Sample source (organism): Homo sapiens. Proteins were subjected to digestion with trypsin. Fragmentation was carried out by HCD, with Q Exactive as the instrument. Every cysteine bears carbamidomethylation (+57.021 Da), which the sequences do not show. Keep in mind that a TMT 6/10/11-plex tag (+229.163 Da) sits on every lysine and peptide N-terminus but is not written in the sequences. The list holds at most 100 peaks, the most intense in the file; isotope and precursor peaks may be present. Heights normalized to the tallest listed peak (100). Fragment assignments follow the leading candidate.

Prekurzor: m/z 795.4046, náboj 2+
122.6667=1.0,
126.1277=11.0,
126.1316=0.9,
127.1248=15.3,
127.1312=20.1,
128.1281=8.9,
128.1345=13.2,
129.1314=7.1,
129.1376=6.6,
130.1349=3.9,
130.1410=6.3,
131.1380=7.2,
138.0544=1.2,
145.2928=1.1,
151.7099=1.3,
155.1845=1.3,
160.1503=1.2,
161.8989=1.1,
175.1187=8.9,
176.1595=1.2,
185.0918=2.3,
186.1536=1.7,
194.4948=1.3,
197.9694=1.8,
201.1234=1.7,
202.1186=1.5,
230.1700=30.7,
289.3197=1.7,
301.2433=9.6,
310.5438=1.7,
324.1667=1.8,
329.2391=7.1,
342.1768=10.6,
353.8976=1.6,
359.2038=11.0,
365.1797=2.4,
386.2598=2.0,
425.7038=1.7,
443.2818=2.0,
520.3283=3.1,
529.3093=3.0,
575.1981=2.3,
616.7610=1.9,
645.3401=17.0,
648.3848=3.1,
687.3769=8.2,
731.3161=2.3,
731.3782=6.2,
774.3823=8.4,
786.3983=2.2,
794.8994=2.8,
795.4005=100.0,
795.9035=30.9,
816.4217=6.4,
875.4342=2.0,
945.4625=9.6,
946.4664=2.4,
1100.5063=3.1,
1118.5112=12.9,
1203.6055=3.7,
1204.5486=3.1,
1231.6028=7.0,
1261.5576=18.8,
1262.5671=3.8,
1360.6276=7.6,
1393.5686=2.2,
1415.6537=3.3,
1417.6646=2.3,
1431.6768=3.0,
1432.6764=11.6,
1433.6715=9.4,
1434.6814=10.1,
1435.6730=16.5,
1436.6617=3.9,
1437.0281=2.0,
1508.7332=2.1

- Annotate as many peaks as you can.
  175.1187 [y1 +R]; 359.2038 [y3 +PS]; 529.3093 [y5 +GI]; 687.3769 [y7 +AS]; 816.4217 [y8 +E]; 945.4625 [y9 +E]; 1204.5486 [y12 +GSD]; 1261.5576 [y13 +G]; 329.2391 [b1 +V]; 386.2598 [b2 +G]; 443.2818 [b3 +G]; 645.3401 [b5 +SD]; 774.3823 [b6 +E]; 1118.5112 [b10]; 1231.6028 [b11 +I]; 342.1768 [y3-NH3]; 1100.5063 [b10-H2O]; 301.2433 [a1]; 1203.6055 [a11]; 786.3983 [prec-H2O++]; 795.4005 [prec++]; 185.0918 [internal PS]; 230.1700 [tag ion]; 126.1277 [reporter]; 126.1316 [reporter]; 127.1248 [reporter]; 127.1312 [reporter]; 128.1281 [reporter]; 128.1345 [reporter]; 129.1314 [reporter]; 129.1376 [reporter]; 130.1349 [reporter]; 130.1410 [reporter]; 131.1380 [reporter]; 795.9035 [prec++ 13C]; 946.4664 [y9 13C]; 1262.5671 [y13 13C]

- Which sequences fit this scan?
  VGGSDEEASGIPSR [0.99]

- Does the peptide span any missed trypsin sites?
  Count: 0.

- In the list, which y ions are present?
  y1, y3, y5, y7, y8, y9, y12 and y13.

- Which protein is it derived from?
  Suppressor of SWI4 1 homolog (PPAN, Q9NQ55), residues 356 to 369.

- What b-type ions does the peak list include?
  b1, b2, b3, b5, b6, b10 and b11.